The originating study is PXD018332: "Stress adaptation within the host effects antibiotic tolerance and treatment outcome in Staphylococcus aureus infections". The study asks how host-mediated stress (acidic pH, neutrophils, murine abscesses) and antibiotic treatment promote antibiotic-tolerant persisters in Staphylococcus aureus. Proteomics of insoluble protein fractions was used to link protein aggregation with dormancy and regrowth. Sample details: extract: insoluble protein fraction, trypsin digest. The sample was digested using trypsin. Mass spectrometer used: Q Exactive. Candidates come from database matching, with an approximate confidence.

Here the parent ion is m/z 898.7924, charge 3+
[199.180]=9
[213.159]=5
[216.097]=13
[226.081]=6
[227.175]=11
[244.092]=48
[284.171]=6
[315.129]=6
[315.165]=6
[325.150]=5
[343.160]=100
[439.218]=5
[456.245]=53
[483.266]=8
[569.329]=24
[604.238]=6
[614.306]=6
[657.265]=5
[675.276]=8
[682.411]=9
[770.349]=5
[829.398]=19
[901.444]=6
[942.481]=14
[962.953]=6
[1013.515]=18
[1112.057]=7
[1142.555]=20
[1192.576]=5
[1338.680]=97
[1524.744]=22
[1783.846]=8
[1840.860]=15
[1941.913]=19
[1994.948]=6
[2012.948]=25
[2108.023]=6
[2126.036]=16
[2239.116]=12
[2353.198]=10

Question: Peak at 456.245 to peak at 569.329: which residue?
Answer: gap=113.084; residue=leucine or isoleucine (L/I); residue mass=113.084

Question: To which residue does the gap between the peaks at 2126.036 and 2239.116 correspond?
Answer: The gap comes to 113.080. The residue that fits is leucine or isoleucine (L/I), residue mass 113.084.

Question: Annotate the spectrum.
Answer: {"284.171": "y2", "483.266": "y4", "614.306": "y5", "829.398": "y7", "942.481": "y8", "1013.515": "y9", "1142.555": "y10", "1338.680": "y12", "1524.744": "y14", "1783.846": "y16", "1840.860": "y17", "1941.913": "y18", "2012.948": "y19", "2126.036": "y20", "2239.116": "y21", "244.092": "b2", "343.160": "b3", "456.245": "b4", "569.329": "b5", "682.411": "b6", "962.953": "y18-NH3++", "1994.948": "y19-H2O", "2108.023": "y20-H2O", "226.081": "b2-H2O", "325.150": "b3-H2O", "439.218": "b4-NH3", "216.097": "a2", "315.165": "a3", "199.180": "internal II-CO", "213.159": "internal VI", "227.175": "internal II", "315.129": "internal QGE"}

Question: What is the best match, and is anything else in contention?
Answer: NEVIIIATGMQGEPVEALSQMAQHK
Assignment confidence: secure, 99%

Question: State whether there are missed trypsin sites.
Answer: Zero missed sites.

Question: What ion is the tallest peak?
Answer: m/z 343.160 corresponds to b3, i.e. the first 3 residues (NEV), charge 1+.

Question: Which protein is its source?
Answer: Ribonuclease J 2 (rnj2, Q99UJ7), residues 294 to 318.

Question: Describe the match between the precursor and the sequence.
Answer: Error in ppm: +1.4 (calculated m/z 898.7912).